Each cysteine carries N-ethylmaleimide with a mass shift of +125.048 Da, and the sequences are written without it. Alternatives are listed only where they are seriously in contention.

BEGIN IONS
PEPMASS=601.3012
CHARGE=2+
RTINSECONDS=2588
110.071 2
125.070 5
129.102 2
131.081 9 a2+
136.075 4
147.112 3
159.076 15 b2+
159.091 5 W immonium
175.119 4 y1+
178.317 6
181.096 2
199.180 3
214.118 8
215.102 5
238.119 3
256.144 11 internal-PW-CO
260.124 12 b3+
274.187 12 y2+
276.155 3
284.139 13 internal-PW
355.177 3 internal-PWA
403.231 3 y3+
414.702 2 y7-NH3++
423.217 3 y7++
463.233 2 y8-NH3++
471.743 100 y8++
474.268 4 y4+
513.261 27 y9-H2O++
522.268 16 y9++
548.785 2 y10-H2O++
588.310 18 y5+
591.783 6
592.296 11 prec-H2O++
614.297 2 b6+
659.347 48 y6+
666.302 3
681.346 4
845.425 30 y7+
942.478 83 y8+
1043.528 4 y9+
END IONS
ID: SATPWANAEVR
Probability correct: 99%
Close rivals: none
Precursor error: -0.7 ppm
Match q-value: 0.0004
Observed mass: 1200.588 Da
Residues the ladder does not order: S1-A2

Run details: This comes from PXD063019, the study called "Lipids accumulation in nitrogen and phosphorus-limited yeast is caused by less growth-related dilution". Species in the dataset: Yarrowia lipolytica and Rhodotorula toruloides. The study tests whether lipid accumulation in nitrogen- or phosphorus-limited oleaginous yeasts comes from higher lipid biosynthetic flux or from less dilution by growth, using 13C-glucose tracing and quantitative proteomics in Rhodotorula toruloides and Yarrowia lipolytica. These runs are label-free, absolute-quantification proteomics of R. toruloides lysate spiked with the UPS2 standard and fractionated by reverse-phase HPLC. Proteins were digested with trypsin. Fragmented by HCD.